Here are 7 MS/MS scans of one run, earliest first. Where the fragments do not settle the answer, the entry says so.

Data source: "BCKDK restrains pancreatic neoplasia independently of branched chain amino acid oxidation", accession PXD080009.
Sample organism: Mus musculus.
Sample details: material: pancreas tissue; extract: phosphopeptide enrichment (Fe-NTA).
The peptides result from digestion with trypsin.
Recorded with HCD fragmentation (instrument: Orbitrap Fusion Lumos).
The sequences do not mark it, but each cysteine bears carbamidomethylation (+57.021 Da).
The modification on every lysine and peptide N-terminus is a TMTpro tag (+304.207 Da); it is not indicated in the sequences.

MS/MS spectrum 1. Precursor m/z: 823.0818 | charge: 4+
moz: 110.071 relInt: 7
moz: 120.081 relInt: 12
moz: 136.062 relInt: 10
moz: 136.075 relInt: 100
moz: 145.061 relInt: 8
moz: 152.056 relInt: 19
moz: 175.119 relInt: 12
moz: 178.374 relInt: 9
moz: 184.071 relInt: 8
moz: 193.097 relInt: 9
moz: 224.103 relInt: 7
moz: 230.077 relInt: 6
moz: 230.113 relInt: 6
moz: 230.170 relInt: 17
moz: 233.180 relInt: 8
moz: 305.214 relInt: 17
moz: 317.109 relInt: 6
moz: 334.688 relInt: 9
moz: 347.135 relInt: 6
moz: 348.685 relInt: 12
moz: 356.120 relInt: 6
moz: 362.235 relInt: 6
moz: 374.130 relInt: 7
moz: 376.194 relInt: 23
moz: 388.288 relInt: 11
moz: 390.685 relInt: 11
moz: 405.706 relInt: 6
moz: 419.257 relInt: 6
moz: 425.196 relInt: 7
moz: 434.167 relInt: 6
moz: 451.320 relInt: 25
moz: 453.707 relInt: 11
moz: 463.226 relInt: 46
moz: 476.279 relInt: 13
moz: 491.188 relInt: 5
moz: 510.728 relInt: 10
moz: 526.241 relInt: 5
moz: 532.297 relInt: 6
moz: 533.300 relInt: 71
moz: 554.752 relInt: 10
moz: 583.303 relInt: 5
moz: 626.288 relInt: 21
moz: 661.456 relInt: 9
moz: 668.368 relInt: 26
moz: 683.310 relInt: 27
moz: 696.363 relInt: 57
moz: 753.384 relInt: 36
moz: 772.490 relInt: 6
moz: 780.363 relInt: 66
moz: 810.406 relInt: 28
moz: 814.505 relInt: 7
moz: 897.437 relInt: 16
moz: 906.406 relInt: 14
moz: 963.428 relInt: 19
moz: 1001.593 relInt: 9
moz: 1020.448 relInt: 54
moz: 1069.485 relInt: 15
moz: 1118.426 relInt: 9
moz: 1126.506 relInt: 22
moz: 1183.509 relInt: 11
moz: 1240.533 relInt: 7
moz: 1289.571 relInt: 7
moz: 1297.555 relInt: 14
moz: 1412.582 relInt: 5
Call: GGGGYGGSGDGYN[Deamidated]GFGNDGGYGGGS[Phospho]PGYSGGSR
ID confidence: 0.70
Next best: GGGGYGGSGDGYNGFGN[Deamidated]DGGYGGGS[Phospho]PGYSGGSR 0.20
Organism: Mus musculus; Precursor neutral mass: 3288.298 Da
Fragment annotation for the first candidate: immonium F (120.081), immonium Y (136.075), internal GS (145.061), y1 (175.119), internal ND (230.077), whole tag (305.214), internal GSGD (317.109), b1 (362.235), y4 (376.194), y8++ (390.685), b2 (419.257), y9-H3PO4++ (425.196), internal FGND (434.167), y10-H3PO4++ (453.707), y5 (463.226), b3 (476.279), y12-H3PO4++ (510.728), b4 (533.300), y6 (626.288), a5 (668.368), y7 (683.310), b5 (696.363), b6 (753.384), y8 (780.363), b7 (810.406), b8 (897.437), y10-H3PO4 (906.406), y11-H3PO4 (963.428), y12-H3PO4 (1020.448), b10 (1069.485), y12 (1118.426), b11 (1126.506), y13-H3PO4 (1183.509), y14-H3PO4 (1240.533), b12 (1289.571), y15-H3PO4 (1297.555), y16-H3PO4 (1412.582)

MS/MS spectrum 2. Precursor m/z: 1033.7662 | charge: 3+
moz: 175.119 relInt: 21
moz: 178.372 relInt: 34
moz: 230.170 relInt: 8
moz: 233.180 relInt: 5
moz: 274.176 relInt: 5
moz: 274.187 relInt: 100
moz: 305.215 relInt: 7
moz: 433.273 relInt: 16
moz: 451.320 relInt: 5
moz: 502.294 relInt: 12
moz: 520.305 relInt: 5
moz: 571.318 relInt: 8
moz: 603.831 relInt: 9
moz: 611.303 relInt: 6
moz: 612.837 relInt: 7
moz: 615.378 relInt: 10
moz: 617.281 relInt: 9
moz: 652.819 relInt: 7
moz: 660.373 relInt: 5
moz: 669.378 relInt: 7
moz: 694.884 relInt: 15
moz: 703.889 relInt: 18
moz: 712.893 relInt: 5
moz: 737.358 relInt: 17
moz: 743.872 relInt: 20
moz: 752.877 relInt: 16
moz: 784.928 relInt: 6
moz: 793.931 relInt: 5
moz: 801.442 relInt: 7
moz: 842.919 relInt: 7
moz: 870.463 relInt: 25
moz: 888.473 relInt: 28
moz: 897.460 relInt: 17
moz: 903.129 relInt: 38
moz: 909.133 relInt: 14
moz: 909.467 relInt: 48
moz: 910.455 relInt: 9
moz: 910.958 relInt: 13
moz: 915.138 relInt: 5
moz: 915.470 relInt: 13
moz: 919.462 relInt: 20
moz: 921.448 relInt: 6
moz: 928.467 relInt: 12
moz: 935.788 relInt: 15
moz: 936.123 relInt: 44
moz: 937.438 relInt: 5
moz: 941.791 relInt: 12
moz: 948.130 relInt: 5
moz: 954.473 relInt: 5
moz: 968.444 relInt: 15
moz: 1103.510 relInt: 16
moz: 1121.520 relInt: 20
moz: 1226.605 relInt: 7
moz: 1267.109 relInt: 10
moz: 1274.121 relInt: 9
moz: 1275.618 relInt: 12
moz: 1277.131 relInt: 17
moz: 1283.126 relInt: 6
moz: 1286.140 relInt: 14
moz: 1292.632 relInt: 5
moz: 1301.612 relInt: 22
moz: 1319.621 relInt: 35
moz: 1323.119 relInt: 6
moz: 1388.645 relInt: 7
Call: QS[Phospho]LGES[Phospho]PRT[Phospho]LS[Phospho]PTPSAEGYQDVR
ID confidence: 0.60
Next best: QSLGES[Phospho]PRT[Phospho]LS[Phospho]PT[Phospho]PSAEGYQDVR 0.05; QS[Phospho]LGES[Phospho]PRTLS[Phospho]PT[Phospho]PSAEGYQDVR 0.05; QS[Phospho]LGES[Phospho]PRT[Phospho]LSPT[Phospho]PSAEGYQDVR 0.05
Too few site-determining ions to place the modification firmly.
Precursor neutral mass: 3098.277 Da
Fragment annotation for the first candidate: y1 (175.119), y2 (274.187), whole tag (305.215), b1 (433.273), b2-H3PO4 (502.294), b8-H3PO4++ (611.303), b3-H3PO4 (615.378), y6 (737.358), b5-H3PO4 (801.442), y8 (937.438), b6-H3PO4 (968.444), y10-H2O (1103.510), y10 (1121.520), y12-H2O (1301.612), y12 (1319.621), y13-H3PO4 (1388.645)

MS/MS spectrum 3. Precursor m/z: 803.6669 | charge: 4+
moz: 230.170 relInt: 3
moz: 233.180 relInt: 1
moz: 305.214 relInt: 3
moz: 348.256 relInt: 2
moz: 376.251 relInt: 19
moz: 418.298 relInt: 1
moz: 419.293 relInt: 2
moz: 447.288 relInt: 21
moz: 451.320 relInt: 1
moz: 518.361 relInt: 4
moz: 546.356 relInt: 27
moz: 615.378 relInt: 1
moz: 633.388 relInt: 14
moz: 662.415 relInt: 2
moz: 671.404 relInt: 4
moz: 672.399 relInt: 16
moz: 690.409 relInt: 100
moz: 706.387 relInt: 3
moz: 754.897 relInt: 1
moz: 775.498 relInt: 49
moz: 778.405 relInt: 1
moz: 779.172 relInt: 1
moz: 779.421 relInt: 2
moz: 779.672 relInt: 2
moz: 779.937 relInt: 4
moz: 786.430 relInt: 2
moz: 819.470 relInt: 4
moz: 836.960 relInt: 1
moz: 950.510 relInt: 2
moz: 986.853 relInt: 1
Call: LCAGIMITAS[Phospho]HNPKQDN[Deamidated]GYK
ID confidence: 0.85
Next best: n/a
Calculated monoisotopic mass: 3210.6388 Da; Precursor error: -0.1 ppm; Explained intensity: 10%; Organism: Mus musculus; Precursor neutral mass: 3210.638 Da
Fragment annotation: whole tag (305.214), b1 (418.298), y1 (451.320), y3 (671.404), b4 (706.387), b12-H3PO4++ (778.405), parent-H3PO4++++ (779.172), parent-H3PO4++++ iso1 (779.421), parent-H3PO4++++ iso2 (779.672), y8++ (779.937), y4 (786.430), b5 (819.470), y9++ (836.960), b6 (950.510)

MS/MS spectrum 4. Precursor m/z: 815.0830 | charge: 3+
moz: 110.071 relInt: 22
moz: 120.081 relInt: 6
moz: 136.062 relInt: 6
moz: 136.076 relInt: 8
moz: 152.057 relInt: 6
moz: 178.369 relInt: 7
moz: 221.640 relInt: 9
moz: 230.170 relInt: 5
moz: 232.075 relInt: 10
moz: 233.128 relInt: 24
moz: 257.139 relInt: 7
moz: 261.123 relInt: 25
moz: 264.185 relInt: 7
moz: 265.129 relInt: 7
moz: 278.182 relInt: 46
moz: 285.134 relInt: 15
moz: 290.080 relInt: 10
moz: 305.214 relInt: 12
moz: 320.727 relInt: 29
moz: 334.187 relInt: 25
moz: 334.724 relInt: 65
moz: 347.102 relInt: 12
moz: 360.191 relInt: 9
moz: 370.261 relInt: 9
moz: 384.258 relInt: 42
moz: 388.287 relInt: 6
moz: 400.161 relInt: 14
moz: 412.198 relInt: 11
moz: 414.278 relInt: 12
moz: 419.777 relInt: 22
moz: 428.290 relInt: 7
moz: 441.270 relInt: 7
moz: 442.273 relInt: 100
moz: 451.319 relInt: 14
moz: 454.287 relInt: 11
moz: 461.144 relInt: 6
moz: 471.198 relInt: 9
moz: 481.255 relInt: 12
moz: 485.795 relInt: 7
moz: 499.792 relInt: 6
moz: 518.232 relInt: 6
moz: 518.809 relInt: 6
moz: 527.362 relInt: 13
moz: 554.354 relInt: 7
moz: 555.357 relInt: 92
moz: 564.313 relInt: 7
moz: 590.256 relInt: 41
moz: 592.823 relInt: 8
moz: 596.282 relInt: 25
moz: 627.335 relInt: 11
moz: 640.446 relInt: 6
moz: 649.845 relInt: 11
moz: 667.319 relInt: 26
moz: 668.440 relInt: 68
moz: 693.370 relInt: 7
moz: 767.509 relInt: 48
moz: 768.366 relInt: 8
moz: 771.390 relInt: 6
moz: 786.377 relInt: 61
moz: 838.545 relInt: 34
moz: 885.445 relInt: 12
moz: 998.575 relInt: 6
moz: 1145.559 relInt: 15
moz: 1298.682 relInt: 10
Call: HIIVACEGNPYVPVHFDAT
ID confidence: 0.99
Next best: n/a
Calculated monoisotopic mass: 2442.2327 Da; Precursor error: -2.2 ppm; Explained intensity: 86%; Precursor neutral mass: 2442.227 Da; Peptide ends: one end was not made by the enzyme
Fragment annotation: immonium H (110.071), immonium F (120.081), immonium Y (136.076), b1++ (221.640), internal AC (232.075), internal PY-CO (233.128), internal HF-CO (257.139), internal PY (261.123), b2++ (278.182), internal HF (285.134), internal CE (290.080), whole tag (305.214), internal PVH (334.187), b3++ (334.724), internal CEG (347.102), internal PYV (360.191), b4++ (384.258), internal HFD (400.161), a1 (414.278), b5++ (419.777), b1 (442.273), internal CEGN (461.144), internal HFDA (471.198), internal PVHF (481.255), b6++ (499.792), a2 (527.362), b2 (555.357), b7++ (564.313), y5 (590.256), b8++ (592.823), internal PVHFD (596.282), a3 (640.446), b9++ (649.845), internal PVHFDA (667.319), b3 (668.440), internal PYVPVH (693.370), b4 (767.509), y7-H2O (768.366), b11-NH3++ (771.390), y7 (786.377), b5 (838.545), y8 (885.445), b6 (998.575), y10 (1145.559), b9 (1298.682)

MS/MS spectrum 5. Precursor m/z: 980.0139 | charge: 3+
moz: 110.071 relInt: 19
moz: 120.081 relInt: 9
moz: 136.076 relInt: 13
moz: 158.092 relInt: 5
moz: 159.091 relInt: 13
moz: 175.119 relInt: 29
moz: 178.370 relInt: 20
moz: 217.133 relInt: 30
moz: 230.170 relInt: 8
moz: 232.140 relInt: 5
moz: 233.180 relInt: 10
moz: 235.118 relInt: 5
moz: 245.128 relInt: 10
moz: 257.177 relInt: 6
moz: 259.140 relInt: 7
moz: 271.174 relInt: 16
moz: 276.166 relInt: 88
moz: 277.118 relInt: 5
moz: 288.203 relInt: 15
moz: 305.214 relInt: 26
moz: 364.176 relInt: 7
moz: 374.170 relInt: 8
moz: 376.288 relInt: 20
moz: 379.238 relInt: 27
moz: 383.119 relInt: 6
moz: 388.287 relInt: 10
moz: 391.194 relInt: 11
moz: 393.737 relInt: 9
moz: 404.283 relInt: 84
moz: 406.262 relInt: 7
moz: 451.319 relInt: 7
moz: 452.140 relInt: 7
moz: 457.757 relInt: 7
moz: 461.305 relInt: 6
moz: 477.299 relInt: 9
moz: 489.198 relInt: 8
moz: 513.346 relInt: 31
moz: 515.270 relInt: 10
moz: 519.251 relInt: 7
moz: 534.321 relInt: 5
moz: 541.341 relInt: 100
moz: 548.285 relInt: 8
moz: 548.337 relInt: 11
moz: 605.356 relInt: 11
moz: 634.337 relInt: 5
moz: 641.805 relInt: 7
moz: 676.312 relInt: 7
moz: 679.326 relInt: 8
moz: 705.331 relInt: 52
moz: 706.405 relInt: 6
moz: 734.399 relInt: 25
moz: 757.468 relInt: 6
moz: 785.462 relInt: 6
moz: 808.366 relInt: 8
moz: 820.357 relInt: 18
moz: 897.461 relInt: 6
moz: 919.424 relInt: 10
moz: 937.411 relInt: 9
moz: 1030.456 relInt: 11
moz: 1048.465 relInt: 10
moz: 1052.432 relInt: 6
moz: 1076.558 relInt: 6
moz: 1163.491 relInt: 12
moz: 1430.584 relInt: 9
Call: TAAGEYDS[Phospho]DS[Phospho]ES[Phospho]EDEEMMEIR
ID confidence: 0.85
Next best: n/a
Calculated monoisotopic mass: 2937.0220 Da; Precursor error: -0.7 ppm; Explained intensity: 22%; Organism: Mus musculus; Precursor neutral mass: 2937.020 Da
Fragment annotation: immonium Y (136.076), y1-NH3 (158.092), y1 (175.119), y2-NH3 (271.174), y2 (288.203), whole tag (305.214), b1 (406.262), b2 (477.299), y4 (548.285), b3 (548.337), b4 (605.356), y5 (679.326), a5 (706.405), b5 (734.399), y6 (808.366), b6 (897.461), y7 (937.411), y8 (1052.432)

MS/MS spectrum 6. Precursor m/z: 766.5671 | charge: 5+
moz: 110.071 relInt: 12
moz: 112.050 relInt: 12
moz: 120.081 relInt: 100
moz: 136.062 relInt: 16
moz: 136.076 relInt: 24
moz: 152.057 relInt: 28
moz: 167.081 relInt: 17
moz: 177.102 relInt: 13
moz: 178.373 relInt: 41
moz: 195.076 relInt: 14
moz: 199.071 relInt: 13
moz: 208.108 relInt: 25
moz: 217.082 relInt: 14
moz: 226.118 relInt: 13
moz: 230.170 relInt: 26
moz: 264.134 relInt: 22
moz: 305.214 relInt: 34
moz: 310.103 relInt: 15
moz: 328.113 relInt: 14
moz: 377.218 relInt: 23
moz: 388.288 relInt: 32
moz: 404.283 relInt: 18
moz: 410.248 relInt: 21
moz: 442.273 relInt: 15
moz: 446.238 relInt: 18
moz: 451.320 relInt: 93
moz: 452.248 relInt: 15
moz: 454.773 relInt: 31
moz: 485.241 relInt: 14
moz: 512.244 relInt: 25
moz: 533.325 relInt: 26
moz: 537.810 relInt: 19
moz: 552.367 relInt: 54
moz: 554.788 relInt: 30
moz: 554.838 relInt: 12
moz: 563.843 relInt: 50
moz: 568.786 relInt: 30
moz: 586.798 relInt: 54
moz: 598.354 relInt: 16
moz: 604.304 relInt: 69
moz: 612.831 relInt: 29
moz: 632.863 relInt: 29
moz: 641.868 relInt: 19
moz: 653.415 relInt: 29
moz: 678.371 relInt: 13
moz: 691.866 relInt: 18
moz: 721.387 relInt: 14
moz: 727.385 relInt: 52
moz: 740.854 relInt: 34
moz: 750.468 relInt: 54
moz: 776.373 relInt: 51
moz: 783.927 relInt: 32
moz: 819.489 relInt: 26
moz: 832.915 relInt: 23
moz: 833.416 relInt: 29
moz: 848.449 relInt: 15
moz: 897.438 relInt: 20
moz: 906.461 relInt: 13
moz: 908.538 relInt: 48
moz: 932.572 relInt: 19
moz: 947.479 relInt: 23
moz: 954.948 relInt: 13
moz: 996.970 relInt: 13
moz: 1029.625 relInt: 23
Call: HQVRT[Phospho]PS[Phospho]PLALEDTVELSS[Phospho]PPLS[Phospho]PTTK
ID confidence: 0.70
Next best: HQVRT[Phospho]PS[Phospho]PLALEDTVELS[Phospho]SPPLS[Phospho]PTTK 0.20; HQVRT[Phospho]PS[Phospho]PLALEDT[Phospho]VELSSPPLS[Phospho]PTTK 0.10
Too few site-determining ions to place the modification firmly.
Organism: Mus musculus; Precursor neutral mass: 3827.799 Da
Fragment annotation for the first candidate: immonium H (110.071), internal DT-H2O (199.071), internal DT (217.082), whole tag (305.214), y5-H3PO4++ (410.248), b1 (442.273), y1 (451.320), b5-H3PO4++ (454.773), y2 (552.367), y8-H3PO4++ (563.843), b7-H3PO4++ (586.798), y8++ (612.831), y3 (653.415), b9-H3PO4++ (691.866), b10-H3PO4++ (727.385), b9++ (740.854), y4 (750.468), b10++ (776.373), b11-H3PO4++ (783.927), y5-H3PO4 (819.489), b11++ (832.915), b11++ iso1 (833.416), b12-H3PO4++ (848.449), b12++ (897.438), b5-H3PO4 (908.538), y6-H3PO4 (932.572), b13++ (954.948), y7-H3PO4 (1029.625)

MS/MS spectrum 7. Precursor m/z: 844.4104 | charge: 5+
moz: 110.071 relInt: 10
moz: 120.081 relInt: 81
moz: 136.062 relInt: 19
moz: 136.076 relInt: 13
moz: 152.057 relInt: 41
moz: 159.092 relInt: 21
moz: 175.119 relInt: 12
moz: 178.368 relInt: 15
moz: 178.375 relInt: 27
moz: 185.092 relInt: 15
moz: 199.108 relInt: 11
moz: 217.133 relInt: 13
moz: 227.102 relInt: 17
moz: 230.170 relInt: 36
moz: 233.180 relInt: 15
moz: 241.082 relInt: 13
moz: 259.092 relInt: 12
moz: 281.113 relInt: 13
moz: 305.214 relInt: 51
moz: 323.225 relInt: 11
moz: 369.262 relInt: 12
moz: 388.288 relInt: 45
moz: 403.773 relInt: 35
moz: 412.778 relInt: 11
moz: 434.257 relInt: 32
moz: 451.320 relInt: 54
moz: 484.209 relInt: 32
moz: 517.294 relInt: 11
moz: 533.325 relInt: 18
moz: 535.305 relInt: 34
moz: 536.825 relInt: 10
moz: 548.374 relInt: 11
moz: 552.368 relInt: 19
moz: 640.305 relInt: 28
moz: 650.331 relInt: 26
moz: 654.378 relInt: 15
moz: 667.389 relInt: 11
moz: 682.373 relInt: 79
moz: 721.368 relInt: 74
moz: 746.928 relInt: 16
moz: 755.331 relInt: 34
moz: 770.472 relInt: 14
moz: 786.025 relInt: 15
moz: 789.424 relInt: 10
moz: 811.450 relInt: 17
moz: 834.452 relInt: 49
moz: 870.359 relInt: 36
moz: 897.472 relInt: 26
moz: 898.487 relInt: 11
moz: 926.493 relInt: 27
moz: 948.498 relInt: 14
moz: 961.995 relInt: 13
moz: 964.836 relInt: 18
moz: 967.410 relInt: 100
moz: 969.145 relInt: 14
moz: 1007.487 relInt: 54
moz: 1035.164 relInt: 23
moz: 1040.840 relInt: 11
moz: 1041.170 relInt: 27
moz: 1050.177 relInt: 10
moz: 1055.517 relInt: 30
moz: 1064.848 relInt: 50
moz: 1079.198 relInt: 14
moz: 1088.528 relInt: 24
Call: ETFPFPT[Phospho]TLDIDKLHESEEAFIPDDSSQYR with an M+2 precursor
ID confidence: 0.30
Next best: ETFPFPTT[Phospho]LDIDKLHESEEAFIPDDSSQYR with an M+2 precursor 0.30; ETFPFPTTLDIDKLHES[Phospho]EEAFIPDDSSQYR with an M+2 precursor 0.30
Too few site-determining ions to place the modification firmly.
Organism: Mus musculus; Precursor neutral mass: 4217.016 Da (M+2 peak)
Fragment annotation for the first candidate: immonium H (110.071), immonium F (120.081), immonium Y (136.076), y1 (175.119), whole tag (305.214), b1 (434.257), y8++ (484.209), b2-H2O (517.294), b2 (535.305), y5 (640.305), a3 (654.378), b3 (682.373), y6 (755.331), y7 (870.359), b5 (926.493), y8 (967.410)